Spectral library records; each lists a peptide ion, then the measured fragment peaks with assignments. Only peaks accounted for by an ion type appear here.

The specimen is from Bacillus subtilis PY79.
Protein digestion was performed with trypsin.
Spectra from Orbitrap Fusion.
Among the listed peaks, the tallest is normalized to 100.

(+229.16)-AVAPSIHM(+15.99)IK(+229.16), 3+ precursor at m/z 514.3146
BEGIN PEAKS
471.314/100.0 (b3)
572.398/92.0 (y3-CH4SO)
655.399/83.4 (b5)
110.071/82.9 (immonium H)
230.171/69.1 (whole tag)
489.361/54.7 (y2)
768.483/54.5 (b6)
376.277/53.0 (y1)
709.457/52.4 (y4-CH4SO)
740.489/40.3 (a6)
400.277/33.7 (b2)
637.390/23.2 (b5-H2O)
627.405/19.1 (a5)
905.540/17.9 (b7)
750.473/15.0 (b6-H2O)
301.208/14.0 (b1)
773.456/12.5 (y4)
636.397/10.9 (y3)
443.319/10.2 (a3)
273.213/10.2 (a1)
1006.625/8.8 (y7-CH4SO)
988.580/8.6 (b8-CH4SO)
372.282/6.6 (a2)
END PEAKS
Confidence: 99%

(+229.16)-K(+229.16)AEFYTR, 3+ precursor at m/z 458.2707
BEGIN PEAKS
230.170/100.0 (whole tag)
787.517/54.6 (b3)
1372.800/48.4 (p)
175.119/43.3 (y1)
906.582/27.0 (a4)
934.583/26.8 (b4)
136.076/18.5 (immonium Y)
1069.646/17.9 (a5)
559.433/17.3 (a1)
759.514/16.5 (a3)
1097.639/13.5 (b5)
158.092/12.5 (y1-NH3)
786.380/12.0 (y6)
120.081/11.3 (immonium F)
END PEAKS
Confidence: 99%